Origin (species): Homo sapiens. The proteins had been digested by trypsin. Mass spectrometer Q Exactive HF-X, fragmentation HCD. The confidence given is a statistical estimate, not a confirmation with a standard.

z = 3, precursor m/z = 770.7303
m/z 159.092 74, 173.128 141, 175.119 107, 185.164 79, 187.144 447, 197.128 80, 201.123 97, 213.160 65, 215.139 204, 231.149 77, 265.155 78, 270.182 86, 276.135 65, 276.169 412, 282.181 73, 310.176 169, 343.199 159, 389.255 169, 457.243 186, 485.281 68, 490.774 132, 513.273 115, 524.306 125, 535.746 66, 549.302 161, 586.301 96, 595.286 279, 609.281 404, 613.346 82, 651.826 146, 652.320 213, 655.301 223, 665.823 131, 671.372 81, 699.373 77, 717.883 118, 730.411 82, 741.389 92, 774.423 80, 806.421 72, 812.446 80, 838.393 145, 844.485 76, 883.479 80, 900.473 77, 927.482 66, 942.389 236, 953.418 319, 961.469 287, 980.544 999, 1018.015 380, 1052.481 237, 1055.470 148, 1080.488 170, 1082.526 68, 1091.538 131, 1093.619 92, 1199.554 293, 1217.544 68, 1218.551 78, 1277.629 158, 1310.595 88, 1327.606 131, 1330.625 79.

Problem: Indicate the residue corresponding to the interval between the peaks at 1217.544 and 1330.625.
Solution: It works out to 113.081, which fits leucine or isoleucine (L/I) (residue mass 113.084).

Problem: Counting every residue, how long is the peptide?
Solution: 19 amino acid residues.

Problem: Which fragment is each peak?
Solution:
y2 +YK: 310.18
y3 +F: 457.24
y5 +LE: 699.37
y6 +L: 812.45
y7 +A: 883.48
y8 +P: 980.54
y8 2+: 490.77
y9 +L: 1093.62
y16 2+: 961.47
y17 2+ +I: 1018.02
b2 +FK: 276.17
b3 +I: 389.26
b9: 1080.49
b10 +H: 1217.54
b10 2+: 609.28
b11 +L: 1330.63
b11 2+: 665.82
b14 2+ +PAL: 806.42
b16 2+ +LE: 927.48
b18 2+ +FY: 1082.53
b10-H2O: 1199.55
internal LPA: 282.18
internal PALLE: 524.31
internal PALLEF: 671.37
b10 13C: 1218.55

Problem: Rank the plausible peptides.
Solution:
1. FKIGDQEFDHLPALLEFYK 99%
Apparently also in the isolation window: TIQFVDWCPTGFK, 2+, precursor 771.38. Ions: b2 215.14, b3 343.20, y5 549.30, y7 838.39, y8 953.42, y9 1052.48, y11 1327.61